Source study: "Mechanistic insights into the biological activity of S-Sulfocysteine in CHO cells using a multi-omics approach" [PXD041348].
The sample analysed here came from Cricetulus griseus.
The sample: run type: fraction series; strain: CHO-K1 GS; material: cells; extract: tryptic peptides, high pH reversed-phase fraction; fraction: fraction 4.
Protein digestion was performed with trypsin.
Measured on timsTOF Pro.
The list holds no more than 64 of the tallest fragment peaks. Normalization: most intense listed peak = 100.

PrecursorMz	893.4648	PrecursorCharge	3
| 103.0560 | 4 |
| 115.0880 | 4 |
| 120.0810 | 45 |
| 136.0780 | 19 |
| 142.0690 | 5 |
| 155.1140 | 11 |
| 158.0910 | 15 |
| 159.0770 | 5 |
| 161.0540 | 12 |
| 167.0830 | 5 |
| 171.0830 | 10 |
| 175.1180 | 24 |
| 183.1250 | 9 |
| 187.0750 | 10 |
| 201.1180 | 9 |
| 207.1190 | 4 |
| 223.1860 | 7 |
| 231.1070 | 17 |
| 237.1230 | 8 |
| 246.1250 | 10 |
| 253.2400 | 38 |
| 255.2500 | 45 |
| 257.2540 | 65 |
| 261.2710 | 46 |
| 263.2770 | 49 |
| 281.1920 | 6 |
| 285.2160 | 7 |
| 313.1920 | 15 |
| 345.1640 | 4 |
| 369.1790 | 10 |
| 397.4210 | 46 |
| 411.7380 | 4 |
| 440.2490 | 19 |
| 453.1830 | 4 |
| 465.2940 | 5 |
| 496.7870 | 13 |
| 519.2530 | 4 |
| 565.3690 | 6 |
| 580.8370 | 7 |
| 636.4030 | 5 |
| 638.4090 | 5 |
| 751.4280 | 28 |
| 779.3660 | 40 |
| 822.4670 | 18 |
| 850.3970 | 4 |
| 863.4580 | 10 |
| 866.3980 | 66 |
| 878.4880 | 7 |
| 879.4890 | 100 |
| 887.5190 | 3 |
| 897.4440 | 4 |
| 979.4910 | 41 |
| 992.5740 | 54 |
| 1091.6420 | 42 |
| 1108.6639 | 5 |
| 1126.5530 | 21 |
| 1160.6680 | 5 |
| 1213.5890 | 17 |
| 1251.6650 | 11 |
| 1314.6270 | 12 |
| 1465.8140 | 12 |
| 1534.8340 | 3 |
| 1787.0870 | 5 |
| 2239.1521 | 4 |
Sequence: [TMTpro]-LFADAGLVC[Carbamidomethyl]ITSFISPYTQDR
Assignment confidence: secure, 99%
Modifications: a TMTpro tag on the N-terminus and carbamidomethylation on C9
Theoretical neutral mass: 2677.3746 Da
Cleavages seen: 16 of 20
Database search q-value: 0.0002
Precursor neutral mass: 2677.373 Da
Residues the ladder does not order: L1-F2, P16-Y17, T18-D20
Peak identities:
879.49  b6
866.40  y7
992.57  b7
120.08  Imm-F
1091.64  b8
979.49  y8
779.37  y6
751.43  b4
175.12  y1
1126.55  y9
136.08  Imm-Y
822.47  b5
1213.59  y10
158.09  y1-NH3
1314.63  y11
1465.81  b11
1251.67  b9
565.37  b2
636.40  b3
519.25  y4
1534.83  b12-H2O